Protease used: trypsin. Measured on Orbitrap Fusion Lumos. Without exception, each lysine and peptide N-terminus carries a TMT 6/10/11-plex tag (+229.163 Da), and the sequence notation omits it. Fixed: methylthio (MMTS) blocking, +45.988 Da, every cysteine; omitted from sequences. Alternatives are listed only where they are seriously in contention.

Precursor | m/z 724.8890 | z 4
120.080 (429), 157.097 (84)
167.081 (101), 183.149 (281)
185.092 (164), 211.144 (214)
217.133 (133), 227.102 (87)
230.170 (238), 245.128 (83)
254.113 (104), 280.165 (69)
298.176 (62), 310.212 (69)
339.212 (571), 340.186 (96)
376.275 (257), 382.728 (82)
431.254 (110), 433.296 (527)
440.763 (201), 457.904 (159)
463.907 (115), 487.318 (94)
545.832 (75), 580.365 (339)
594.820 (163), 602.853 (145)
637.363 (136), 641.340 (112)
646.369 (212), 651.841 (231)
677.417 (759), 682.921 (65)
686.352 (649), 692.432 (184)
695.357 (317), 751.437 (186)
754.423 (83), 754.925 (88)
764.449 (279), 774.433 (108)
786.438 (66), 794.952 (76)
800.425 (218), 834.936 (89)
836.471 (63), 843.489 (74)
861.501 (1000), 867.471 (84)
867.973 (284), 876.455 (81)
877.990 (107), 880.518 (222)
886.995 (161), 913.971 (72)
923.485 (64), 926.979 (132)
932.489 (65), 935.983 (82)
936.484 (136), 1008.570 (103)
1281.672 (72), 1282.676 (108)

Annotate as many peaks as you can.
immonium F at 120.080, internal SP-CO at 157.097, internal SP-H2O at 167.081, internal PL-CO at 183.149, internal SP at 185.092, internal PL at 211.144, internal FP-CO at 217.133, intact tag at 230.170, internal FP at 245.128, internal SPL-H2O at 280.165, internal SPL at 298.176, y4²⁺ at 339.212, y1 at 376.275, y5²⁺ at 382.728, y6²⁺ at 431.254, y2 at 433.296, b7-H3PO4²⁺ at 440.763, b2 at 487.318, b9-H3PO4²⁺ at 545.832, y3 at 580.365, b9²⁺ at 594.820, b10-H3PO4²⁺ at 602.853, b11-H3PO4²⁺ at 646.369, b10²⁺ at 651.841, y4 at 677.417, b11-H2O²⁺ at 686.352, b11²⁺ at 695.357, b13-H3PO4²⁺ at 751.437, y12²⁺ at 754.423, y12²⁺ M+1 at 754.925, y5 at 764.449, b14-H3PO4²⁺ at 794.952, b13²⁺ at 800.425, b14-H2O²⁺ at 834.936, y6-H2O at 843.489, y6 at 861.501, b7-H3PO4 at 880.518, b16-H2O²⁺ at 935.983, b16-H2O²⁺ M+1 at 936.484, y7 at 1008.570

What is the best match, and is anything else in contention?
1) TRPGAVS[+79.9663]PLNSPLSTTFPSPFGK: 99%

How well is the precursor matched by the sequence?
The calculated m/z comes out at 724.8898, for an error of -1.1 ppm.

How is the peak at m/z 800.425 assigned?
Ion: b13²⁺. m/z: 800.425. Corresponds to the first 13 residues (TRPGAVSPLNSPL), charge 2+.

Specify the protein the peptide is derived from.
Triple functional domain protein (Trio, Q0KL02), residues 2452 to 2474.

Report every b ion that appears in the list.
b2, b9, b10, b11 and b13.